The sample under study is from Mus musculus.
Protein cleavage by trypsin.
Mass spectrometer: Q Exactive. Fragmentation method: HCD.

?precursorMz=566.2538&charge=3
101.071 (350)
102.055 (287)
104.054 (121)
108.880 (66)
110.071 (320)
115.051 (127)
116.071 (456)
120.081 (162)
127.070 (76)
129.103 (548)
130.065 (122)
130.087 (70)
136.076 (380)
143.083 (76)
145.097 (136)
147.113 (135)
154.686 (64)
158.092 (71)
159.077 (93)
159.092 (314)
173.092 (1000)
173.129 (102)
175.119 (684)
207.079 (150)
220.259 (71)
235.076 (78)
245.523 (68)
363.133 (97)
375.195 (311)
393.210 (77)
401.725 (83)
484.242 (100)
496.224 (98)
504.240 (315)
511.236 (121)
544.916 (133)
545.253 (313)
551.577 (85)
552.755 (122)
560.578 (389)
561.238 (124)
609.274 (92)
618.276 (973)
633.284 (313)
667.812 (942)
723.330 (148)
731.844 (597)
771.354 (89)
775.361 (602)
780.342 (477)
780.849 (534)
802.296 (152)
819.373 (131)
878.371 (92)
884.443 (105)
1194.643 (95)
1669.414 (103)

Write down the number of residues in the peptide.
13 residues.

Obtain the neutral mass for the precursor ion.
Taking the proton mass 1.00728 off the m/z and then multiplying by 3 gives 1695.740 Da.

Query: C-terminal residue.
R (arginine).

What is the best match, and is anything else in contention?
1. M[Oxidation]SQVMREWEEAER (prob. 99%)

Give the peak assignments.
y1 175.119, y3 375.195, y4 504.240, y5 633.284, y6 819.373, y8++ 552.755, y9++ 618.276, y10++ 667.812, y11++ 731.844, y12++ 775.361, b2 235.076, b3 363.133, b7 878.371, y1-NH3 158.092, y9-H2O++ 609.274, y11-NH3++ 723.330, a2 207.079, precursor-CH4SO+++ 544.916, precursor-NH3+++ 560.578, imm. Q 101.071, imm. E 102.055, imm. M 104.054, imm. W 159.092